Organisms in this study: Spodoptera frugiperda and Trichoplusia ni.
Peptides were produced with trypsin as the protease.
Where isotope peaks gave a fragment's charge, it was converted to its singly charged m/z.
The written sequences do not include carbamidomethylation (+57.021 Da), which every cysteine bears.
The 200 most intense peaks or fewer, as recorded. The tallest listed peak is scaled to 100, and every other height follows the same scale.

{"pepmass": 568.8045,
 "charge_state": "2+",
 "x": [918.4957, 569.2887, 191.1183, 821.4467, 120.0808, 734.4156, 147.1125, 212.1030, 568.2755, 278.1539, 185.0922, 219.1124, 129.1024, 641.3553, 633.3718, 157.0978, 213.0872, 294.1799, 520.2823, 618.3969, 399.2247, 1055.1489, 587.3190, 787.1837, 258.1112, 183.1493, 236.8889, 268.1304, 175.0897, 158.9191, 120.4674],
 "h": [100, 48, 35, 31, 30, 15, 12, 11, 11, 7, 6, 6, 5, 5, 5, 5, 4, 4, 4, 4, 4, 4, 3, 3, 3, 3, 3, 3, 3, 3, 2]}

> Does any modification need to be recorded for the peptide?
No, there is none to report.

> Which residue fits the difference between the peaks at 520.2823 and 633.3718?
Gap of 113.0895 observed, consistent with residue mass 113.0841 for leucine or isoleucine (L/I).

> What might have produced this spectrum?
AFPSTLIEMK, probability 0.99

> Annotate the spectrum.
918.4957 is y8; 191.1183 is a2; 821.4467 is y7; 120.0808 is Imm-F; 734.4156 is y6; 147.1125 is y1; 278.1539 is y2; 185.0922 is int. PS; 219.1124 is b2; 129.1024 is y1-H2O; 641.3553 is int. PSTLIE; 633.3718 is y5; 157.0978 is int. PS-CO; 520.2823 is y4; 399.2247 is int. PSTL

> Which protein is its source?
Uncharacterized protein LOC118277469 isoform X1 (LOC118277469, A0A9R0EX24, Spodoptera frugiperda), residues 371 to 380 (other genes whose proteins hold it: 2).

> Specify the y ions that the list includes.
y1, y2, y4, y5, y6, y7 and y8.

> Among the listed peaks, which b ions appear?
b2.

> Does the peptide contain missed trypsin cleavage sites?
It has none.